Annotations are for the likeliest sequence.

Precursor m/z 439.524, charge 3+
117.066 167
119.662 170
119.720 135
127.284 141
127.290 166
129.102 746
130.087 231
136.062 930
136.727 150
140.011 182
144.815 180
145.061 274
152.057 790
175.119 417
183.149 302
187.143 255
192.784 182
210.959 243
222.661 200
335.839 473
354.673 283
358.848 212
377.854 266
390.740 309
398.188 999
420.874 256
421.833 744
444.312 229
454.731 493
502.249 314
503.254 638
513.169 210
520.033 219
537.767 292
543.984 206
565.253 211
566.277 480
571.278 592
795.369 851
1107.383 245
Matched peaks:
175.119 y1
571.278 y4
354.673 y5++
795.369 y6
398.188 y6++
454.731 y7++
503.254 y8++
335.839 y8+++
145.061 b2
537.767 y9-H3PO4++
566.277 y10-H3PO4++
117.066 a2
Best hit: SGS(ph)PISHMQHR (confidence 99%)
Formula: C50H82N19O19PS; Calculated monoisotopic mass: 1315.5493 Da; Precursor neutral mass: 1315.550 Da; Residues the ladder does not order: S1-G2, M8-H10

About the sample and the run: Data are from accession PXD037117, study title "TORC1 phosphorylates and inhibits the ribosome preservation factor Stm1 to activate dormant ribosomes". Species listed for the study: Saccharomyces cerevisiae and Homo sapiens. Conditions of this sample: extract: phosphopeptides (Fe(III)-IMAC enrichment). The instrument was Orbitrap Fusion Lumos.